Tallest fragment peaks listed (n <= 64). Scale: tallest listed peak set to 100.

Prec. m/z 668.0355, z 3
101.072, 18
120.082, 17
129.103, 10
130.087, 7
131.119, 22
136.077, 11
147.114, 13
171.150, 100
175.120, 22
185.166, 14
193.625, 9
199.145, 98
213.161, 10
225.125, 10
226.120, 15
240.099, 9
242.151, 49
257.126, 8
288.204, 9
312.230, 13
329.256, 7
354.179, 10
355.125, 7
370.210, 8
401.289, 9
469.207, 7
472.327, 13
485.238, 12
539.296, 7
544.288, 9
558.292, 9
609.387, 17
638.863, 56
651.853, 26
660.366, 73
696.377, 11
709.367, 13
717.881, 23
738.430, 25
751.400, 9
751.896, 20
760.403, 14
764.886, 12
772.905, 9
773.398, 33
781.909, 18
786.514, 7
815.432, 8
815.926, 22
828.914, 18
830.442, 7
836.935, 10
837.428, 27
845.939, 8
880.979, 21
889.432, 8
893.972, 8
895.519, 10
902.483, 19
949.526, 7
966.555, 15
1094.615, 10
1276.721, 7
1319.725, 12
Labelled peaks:
- 175.120: y1
- 288.204: y2
- 401.289: y3
- 472.327: y4
- 609.387: y5
- 738.430: y6
- 895.519: y7
- 966.555: y8
- 1094.615: y9
- 1319.725: y11
- 660.366: y11²⁺
- 717.881: y12²⁺
- 781.909: y13²⁺
- 845.939: y14²⁺
- 902.483: y15²⁺
- 199.145: b2
- 312.230: b3
- 949.526: y8-NH3
- 539.296: y9-NH3²⁺
- 651.853: y11-NH3²⁺
- 709.367: y12-NH3²⁺
- 772.905: y13-H2O²⁺
- 773.398: y13-NH3²⁺
- 836.935: y14-H2O²⁺
- 837.428: y14-NH3²⁺
- 893.972: y15-NH3²⁺
- 171.150: a2
- 185.166: internal VL-CO
- 213.161: internal VL
- 226.120: internal PQ
- 242.151: internal LQ
- 257.126: internal QQ
- 354.179: internal PQQ
- 370.210: internal LQQ
- 469.207: internal QQDP
- 485.238: internal LQQD
- 101.072: Q immonium
Top candidate: VVLQQDPQQAR[Deamidated]EHALLR
Probability correct: 0.80
Competing matches: VVLQQDPQQ[Deamidated]AREHALLR (0.15)
The doubt is over which residue is modified.
From protein: Periplakin (PPL, O60437); Protein positions: 1447-1463; Species: Homo sapiens; Measured neutral mass: 2001.085 Da

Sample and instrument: Derived from Homo sapiens. Conditions of this sample: material: saliva; clinical group: healthy. Digestion of the proteins employed trypsin. The peptide ions were fragmented by HCD.